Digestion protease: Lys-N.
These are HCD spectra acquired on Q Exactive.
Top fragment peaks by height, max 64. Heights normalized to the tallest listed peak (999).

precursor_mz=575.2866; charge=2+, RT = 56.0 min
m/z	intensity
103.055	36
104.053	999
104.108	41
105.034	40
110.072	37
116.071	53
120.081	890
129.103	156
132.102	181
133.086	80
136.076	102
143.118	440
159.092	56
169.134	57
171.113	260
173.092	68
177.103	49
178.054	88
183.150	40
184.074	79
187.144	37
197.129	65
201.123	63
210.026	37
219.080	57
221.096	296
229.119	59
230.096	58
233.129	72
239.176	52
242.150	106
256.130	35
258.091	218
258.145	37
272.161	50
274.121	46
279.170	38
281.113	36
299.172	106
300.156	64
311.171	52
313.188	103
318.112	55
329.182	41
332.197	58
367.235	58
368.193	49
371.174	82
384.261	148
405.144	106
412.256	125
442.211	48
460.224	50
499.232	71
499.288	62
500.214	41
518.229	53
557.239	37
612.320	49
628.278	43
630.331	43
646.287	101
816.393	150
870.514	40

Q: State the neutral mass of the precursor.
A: The value is 1148.559 Da, the product of (m/z − 1.00728) and 2.

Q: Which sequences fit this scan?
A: AVAGLSMADLMA (near certain)

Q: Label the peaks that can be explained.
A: 104.053 immonium M, 143.118 a2, 221.096 y2, 171.113 b2, 816.393 b9, 384.261 a5, 412.256 b5, 299.172 b4, 405.144 internal SMAD, 242.150 b3, 300.156 internal ADL, 499.288 b6, 318.112 internal MAD, 612.320 b7-H2O, 630.331 b7, 329.182 internal AGLS, 258.145 internal GLS

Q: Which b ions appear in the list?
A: b2, b3, b4, b5, b6, b7 and b9.